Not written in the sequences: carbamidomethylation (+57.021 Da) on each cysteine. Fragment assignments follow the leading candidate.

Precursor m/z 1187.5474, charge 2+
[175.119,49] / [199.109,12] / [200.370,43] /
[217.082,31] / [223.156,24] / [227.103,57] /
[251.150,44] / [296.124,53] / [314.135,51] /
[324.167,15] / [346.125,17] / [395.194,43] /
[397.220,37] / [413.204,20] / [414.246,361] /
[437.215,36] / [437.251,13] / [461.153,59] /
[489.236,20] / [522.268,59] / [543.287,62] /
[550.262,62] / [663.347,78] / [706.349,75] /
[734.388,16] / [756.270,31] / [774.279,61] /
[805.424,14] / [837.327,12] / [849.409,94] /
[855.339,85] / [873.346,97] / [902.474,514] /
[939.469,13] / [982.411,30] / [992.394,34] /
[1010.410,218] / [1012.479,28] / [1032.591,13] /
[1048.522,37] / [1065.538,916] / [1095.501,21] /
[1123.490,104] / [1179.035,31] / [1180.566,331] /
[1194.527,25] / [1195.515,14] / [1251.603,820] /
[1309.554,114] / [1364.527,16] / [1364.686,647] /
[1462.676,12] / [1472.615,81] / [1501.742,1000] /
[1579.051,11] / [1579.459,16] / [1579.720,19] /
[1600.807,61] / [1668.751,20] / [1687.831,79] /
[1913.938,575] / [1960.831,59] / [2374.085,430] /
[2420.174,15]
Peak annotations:
175.119 → y1 +R
414.246 → y4 +PAA
543.287 → y5 +E
706.349 → y6 +Y
805.424 → y7 +V
902.474 → y8 +P
1065.538 → y9 +Y
1180.566 → y10 +D
1251.603 → y11 +A
1364.686 → y12 +L
1501.742 → y13 +H
1600.807 → y14 +V
1687.831 → y15 +S
1913.938 → y17 +PE
217.082 → b2 +TD
346.125 → b3 +E
461.153 → b4 +D
774.279 → b7 +PES
873.346 → b8 +V
1010.410 → b9 +H
1123.490 → b10 +L
1194.527 → b11 +A
1309.554 → b12 +D
1472.615 → b13 +Y
1668.751 → b15 +PV
1960.831 → b17 +YE
397.220 → y4-17
756.270 → b7-18
855.339 → b8-18
992.394 → b9-18
982.411 → a9
1095.501 → a10
1179.035 → precursor-17(2+)
2374.085 → precursor
199.109 → internal-PE-28
223.156 → internal-HL-28
227.103 → internal-PE
251.150 → internal-HL
296.124 → internal-PES-18
314.135 → internal-PES
324.167 → internal-SVH
413.204 → internal-PESV
437.215 → internal-HLAD
437.251 → internal-SVHL
489.236 → internal-PVYE
550.262 → internal-PESVH
663.347 → internal-PESVHL
Matches:
1) TDEDPESVHLADYPVYEPAAR	almost certain, 99%
Mods: none
Intensity explained: 94%
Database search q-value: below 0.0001
From protein: Isoleucine--tRNA ligase (ileS, A0AAE6ITW3)
Position in protein: 811-831
Precursor neutral mass: 2373.080 Da
Residues the ladder does not order: T1-D2, P5-E6, P18-A20

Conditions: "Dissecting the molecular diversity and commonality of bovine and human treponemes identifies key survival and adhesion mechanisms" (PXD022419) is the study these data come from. The sample: organism: Treponema phagedenis; material: cell pellet. Digest: trypsin. The mass spectrometer used for acquisition was Q Exactive.